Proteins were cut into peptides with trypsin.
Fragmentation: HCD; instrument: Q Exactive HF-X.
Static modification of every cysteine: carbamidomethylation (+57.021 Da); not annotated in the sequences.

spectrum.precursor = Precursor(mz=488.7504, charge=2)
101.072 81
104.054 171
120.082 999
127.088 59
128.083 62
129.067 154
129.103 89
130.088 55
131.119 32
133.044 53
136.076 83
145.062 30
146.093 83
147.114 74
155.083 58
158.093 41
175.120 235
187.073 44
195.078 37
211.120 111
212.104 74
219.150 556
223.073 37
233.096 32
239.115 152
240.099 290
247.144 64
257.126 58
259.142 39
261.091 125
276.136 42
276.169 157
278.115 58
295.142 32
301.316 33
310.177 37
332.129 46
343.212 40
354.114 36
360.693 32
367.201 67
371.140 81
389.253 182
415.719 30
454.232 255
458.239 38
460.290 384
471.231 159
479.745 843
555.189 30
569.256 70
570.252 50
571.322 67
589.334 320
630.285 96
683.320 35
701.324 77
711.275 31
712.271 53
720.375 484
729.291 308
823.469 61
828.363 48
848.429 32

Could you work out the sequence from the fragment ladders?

For the precursor at m/z 488.7504 in charge state 2+, the neutral mass is 975.486 Da.

y ions read from the C-terminal end; the starting point is water plus a proton (19.018):
y1 175.120: +156.102 = R
y2 276.169: +101.049 = T
y3 389.253: +113.084 = L/I
y4 460.290: +71.037 = A
y5 589.334: +129.044 = E
y6 720.375: +131.041 = M
y7 848.429: +128.054 = Q
MH+ minus the last y ion: 128.06 = Q

Matched to QQMEALTR, 975.481 Da calc. The steps do not tell L from I, so the letters chosen there are not shown by the ladders.

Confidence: very strong, 99%
Peak assignments:
a1 101.07
imm M 104.05
y1-NH3 158.09
y1 175.12
internal ME-CO 233.10
b2-H2O 239.12
b2-NH3 240.10
b2 257.13
y2-NH3 259.14
internal ME 261.09
y2 276.17
internal MEA 332.13
y6(2+) 360.69
b3-NH3 371.14
y3 389.25
y7-H2O(2+) 415.72
y4 460.29
p-H2O(2+) 479.75
y5-H2O 571.32
y5 589.33
b6-H2O 683.32
y6 720.38
y7 848.43